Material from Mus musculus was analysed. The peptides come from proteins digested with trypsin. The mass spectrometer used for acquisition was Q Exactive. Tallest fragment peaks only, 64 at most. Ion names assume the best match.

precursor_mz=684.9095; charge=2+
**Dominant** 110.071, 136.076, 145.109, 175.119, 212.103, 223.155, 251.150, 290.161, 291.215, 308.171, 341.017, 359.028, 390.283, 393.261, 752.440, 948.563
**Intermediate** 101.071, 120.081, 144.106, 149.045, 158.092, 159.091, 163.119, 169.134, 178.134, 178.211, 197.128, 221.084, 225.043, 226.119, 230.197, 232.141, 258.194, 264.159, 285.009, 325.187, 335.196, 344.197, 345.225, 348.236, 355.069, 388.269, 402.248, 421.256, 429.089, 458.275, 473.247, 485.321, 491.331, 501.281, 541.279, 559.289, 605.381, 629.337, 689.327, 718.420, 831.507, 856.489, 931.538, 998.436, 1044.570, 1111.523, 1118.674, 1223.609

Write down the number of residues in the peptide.
11 amino acid residues.

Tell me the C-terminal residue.
That is lysine (K).

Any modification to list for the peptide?
Yes - an iTRAQ 4-plex tag on K11.

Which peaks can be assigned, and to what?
{"y1": 291.215, "y2": 390.283, "y3": 491.331, "y5": 752.440, "y7": 948.563, "y9": 1118.674, "b2": 251.150, "b3": 308.171, "b4": 421.256, "y7-NH3": 931.538, "b3-H2O": 290.161, "a2": 223.155, "a4": 393.261, "internal PV-CO": 169.134, "internal PV": 197.128, "internal PVF": 344.197, "internal PVFNT": 559.289, "H immonium": 110.071, "F immonium": 120.081, "whole tag": 145.109}

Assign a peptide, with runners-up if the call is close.
HLGLPVFNTVK(+144.10), probability 0.99

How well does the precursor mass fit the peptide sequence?
The calculated value is m/z 684.9096, and the resulting error is -0.2 ppm.

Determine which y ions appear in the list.
y1, y2, y3, y5, y7 and y9.